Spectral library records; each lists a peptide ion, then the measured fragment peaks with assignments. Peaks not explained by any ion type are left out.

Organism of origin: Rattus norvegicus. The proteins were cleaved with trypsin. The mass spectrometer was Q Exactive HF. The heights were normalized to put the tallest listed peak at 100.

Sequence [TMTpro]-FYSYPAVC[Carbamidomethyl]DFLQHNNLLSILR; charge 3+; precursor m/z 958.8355
110.071 19 immonium H
120.081 16 immonium F
136.076 23 immonium Y
141.102 5 internal PA-CO
169.097 12 internal PA
175.119 16 y_1
268.165 7 internal PAV
271.173 5 y_2-NH3
276.065 10 internal C[Carbamidomethyl]D
288.203 7 y_2
305.214 6 intact tag
375.133 6 internal VC[Carbamidomethyl]D
401.287 4 y_3
423.133 8 internal C[Carbamidomethyl]DF
424.288 5 a_1
452.283 15 b_1
488.319 15 y_4
543.223 16 internal PAVC[Carbamidomethyl]D
601.403 13 y_5
615.346 13 b_2
684.368 14 b_3-H2O
702.379 36 b_3
714.487 9 y_6
828.530 19 y_7
837.447 17 a_4
847.430 26 b_4-H2O
865.441 100 b_4
925.545 6 y_8-NH3
942.573 54 y_8
962.494 12 b_5
1033.531 47 b_6
1062.608 7 y_9-NH3
1079.632 82 y_9
1104.605 5 a_7
1132.600 31 b_7
1189.676 13 y_10-H2O
1207.691 50 y_10
1320.775 25 y_11
1407.657 17 b_9
1467.843 24 y_12
1554.725 9 b_10
1582.871 15 y_13
1667.809 4 b_11
1725.875 11 y_14-NH3
1742.901 28 y_14
1795.866 4 b_12
1841.969 11 y_15
1913.011 4 y_16
1993.036 7 y_17-NH3
2010.060 36 y_17
2046.968 5 b_14
2161.011 8 b_15
2173.121 6 y_18
2274.096 6 b_16
2456.202 5 b_18-H2O
2874.497 24 precursor
Match probability: 99%

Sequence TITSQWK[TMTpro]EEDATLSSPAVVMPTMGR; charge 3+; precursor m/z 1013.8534
141.102 4 internal PA-CO
159.092 4 immonium W
169.097 7 internal PA
175.119 3 y_1
187.144 28 a_2
215.139 14 b_2
216.098 3 internal SQ
268.167 9 internal PAV
305.214 5 intact tag
316.187 6 b_3
317.146 4 internal TSQ
367.234 4 internal PAVV
513.267 3 b_5-H2O
544.254 6 y_5-NH3
561.281 29 y_5
562.351 4 internal K[TMTpro]E
619.389 4 internal WK[TMTpro]
692.322 24 y_6
748.432 5 internal WK[TMTpro]E
791.390 27 y_7
806.421 7 internal K[TMTpro]EED
834.480 3 internal SQWK[TMTpro]
877.468 7 internal WK[TMTpro]EE
890.458 14 y_8
961.498 14 y_9
1058.548 100 y_10
1145.579 40 y_11
1149.661 9 b_7
1232.612 68 y_12
1345.696 25 y_13
1407.746 5 b_9
1446.745 15 y_14
1517.781 11 y_15
1522.773 6 b_10
1575.799 6 b_11-H2O
1593.808 6 b_11
1632.808 10 y_16
1676.845 6 b_12-H2O
1761.849 3 y_17
1890.894 3 y_18
2323.196 9 y_19
2509.276 8 y_20
Match probability: 99%

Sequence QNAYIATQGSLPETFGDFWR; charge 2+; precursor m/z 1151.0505
136.076 33 immonium Y
175.119 12 y_1
186.087 3 internal NA
225.098 7 b_2-H2O
226.082 8 b_2-NH3
227.103 2 internal PE
243.109 19 b_2
296.135 12 b_3-H2O
297.119 17 b_3-NH3
314.146 45 b_3
344.172 3 y_2-NH3
348.192 3 internal AYI
349.151 9 internal NAY
361.199 4 y_2
449.215 6 a_4
459.199 10 b_4-H2O
460.182 21 b_4-NH3
477.209 17 b_4
508.267 36 y_3
562.299 3 a_5
572.283 4 b_5-H2O
573.265 10 b_5-NH3
590.294 6 b_5
623.293 3 y_4
644.302 4 b_6-NH3
647.267 4 internal PETFGD
680.315 10 y_5
827.383 9 y_6
928.431 23 y_7
1057.472 4 y_8
1137.503 9 y_9-NH3
1154.527 100 y_9
1267.611 16 y_10
1354.643 17 y_11
1393.644 4 y_12-H2O
1411.665 65 y_12
1522.699 16 y_13-NH3
1539.723 23 y_13
1622.760 4 y_14-H2O
1640.771 41 y_14
1693.796 9 y_15-H2O
1711.808 60 y_15
1824.893 18 y_16
1987.954 5 y_17
Match probability: 99%